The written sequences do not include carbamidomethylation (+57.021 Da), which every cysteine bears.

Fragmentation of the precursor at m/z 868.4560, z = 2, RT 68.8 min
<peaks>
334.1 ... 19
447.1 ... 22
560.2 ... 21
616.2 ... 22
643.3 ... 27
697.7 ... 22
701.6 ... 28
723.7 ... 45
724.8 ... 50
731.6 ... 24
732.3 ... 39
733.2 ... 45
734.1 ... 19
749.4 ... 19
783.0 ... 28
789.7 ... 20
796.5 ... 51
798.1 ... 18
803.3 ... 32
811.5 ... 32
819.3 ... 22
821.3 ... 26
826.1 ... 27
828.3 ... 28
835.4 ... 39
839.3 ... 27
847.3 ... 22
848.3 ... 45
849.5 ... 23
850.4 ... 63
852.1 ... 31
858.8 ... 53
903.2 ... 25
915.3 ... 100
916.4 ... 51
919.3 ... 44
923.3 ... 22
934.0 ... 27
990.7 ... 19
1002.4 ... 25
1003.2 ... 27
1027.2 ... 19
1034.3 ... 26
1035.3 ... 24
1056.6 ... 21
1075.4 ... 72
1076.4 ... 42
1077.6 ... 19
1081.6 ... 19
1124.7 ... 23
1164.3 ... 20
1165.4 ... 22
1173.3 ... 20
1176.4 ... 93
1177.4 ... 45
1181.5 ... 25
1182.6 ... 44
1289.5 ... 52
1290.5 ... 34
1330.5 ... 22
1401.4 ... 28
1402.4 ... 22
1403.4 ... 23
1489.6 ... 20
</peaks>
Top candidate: LGYILTCPSN[Deamidated]LGTGLR
Match confidence: probable
Molecular formula: C76H126N20O24S; Precursor mass error: -0.0 ppm; Matched intensity: 30%; Measured neutral mass: 1734.897 Da; Residues the ladder does not order: L1-Y3, P8-N10, L11-R16
Ion assignments: y9 at 915.3, y11 at 1176.4, y10 at 1075.4, y12 at 1289.5, y9 isotope at 916.4, y11 isotope at 1177.4, y10 isotope at 1076.4, b7-H2O at 803.3, b6-H2O at 643.3, b7 at 821.3, b4 at 447.1, y6 at 616.2, b5 at 560.2, b3 at 334.1

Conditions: Digestion was done with trypsin. The technique used to fragment the peptides was CID. Fragment m/z values are accurate only to about 0.5.